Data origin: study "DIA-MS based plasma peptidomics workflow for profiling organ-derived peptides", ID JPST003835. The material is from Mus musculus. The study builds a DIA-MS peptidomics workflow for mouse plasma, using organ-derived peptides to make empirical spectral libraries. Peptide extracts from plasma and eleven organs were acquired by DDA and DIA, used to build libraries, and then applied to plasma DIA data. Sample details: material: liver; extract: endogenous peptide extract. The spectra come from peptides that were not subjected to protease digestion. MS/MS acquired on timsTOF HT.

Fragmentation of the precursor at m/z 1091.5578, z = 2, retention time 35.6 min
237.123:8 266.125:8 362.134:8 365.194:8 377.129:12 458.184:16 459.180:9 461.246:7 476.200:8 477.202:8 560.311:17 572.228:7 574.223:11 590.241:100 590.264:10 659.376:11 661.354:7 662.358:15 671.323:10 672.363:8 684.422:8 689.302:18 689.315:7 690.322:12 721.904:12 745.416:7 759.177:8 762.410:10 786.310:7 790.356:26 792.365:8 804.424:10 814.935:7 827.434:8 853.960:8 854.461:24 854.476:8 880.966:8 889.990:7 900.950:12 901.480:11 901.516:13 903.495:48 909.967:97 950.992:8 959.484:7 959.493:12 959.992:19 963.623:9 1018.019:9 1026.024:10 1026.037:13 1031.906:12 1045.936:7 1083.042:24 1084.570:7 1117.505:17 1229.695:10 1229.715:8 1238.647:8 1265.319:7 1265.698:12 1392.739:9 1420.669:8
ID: TYVPVTTFKNLQTVNVDEN [secure]
Mods: none
Precursor mass error: +2.6 ppm
Bond coverage: 11 of 18
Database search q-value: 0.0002
Source protein: Large ribosomal subunit protein eL31 (Rpl31, P62900)
Ions assigned:
ion	m/z
a2+	237.123
y3+	377.129
y4-H2O+	458.184
y4-NH3+	459.180
b4+	461.246
y4+	476.200
b5+	560.311
y5-H2O+	572.228
y5+	590.241
b6+	661.354
y6+	689.315
b7+	762.410
y7+	790.356
b15++	853.960
y16-H2O++	900.950
b16++	903.495
y16++	909.967
y17-NH3++	950.992
y17++	959.493
y17++ isotope	959.992
precursor-NH3++	1083.042
b12+	1392.739